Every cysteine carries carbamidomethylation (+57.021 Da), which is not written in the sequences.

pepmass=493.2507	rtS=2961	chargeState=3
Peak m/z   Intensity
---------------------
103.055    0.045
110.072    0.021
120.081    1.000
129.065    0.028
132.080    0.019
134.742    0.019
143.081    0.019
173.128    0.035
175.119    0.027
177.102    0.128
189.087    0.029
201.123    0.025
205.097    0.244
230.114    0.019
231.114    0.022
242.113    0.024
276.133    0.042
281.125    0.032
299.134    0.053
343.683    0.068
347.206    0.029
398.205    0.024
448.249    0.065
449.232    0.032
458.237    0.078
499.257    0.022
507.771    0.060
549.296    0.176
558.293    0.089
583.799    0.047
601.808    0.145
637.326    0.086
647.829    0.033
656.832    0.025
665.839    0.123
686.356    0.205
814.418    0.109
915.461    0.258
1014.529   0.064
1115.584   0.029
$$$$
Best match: FGASTVTQHTTTAR
Estimated confidence: near certain, 99%
Modified residues: none
Chemical formula: C62H100N20O22
Share of listed intensity explained: 91%
Backbone bonds with an ion: 12 of 13
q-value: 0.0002
Measured neutral mass: 1476.730 Da
Residues the ladder does not order: T12-A13
Ions assigned: 110.072 immonium H, 120.081 immonium F, 129.065 internal GA, 173.128 internal TV-28, 175.119 y(1), 177.102 a(2), 189.087 internal ST, 201.123 internal TV, 205.097 b(2), 230.114 internal TQ, 276.133 b(3), 343.683 y(6)^2, 347.206 y(3), 448.249 y(4), 449.232 y(8)-18^2, 458.237 y(8)^2, 499.257 y(9)-17^2, 507.771 y(9)^2, 549.296 y(5), 558.293 y(10)^2, 601.808 y(11)^2, 637.326 y(12)^2, 656.832 y(13)-18^2, 665.839 y(13)^2, 686.356 y(6), 814.418 y(7), 915.461 y(8), 1014.529 y(9), 1115.584 y(10)

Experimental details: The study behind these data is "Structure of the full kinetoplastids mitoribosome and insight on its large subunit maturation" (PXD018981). The study's record names Leishmania tarentolae and Trypanosoma cruzi cruzi. The peptides come from proteins digested with trypsin. MS instrument: Q Exactive.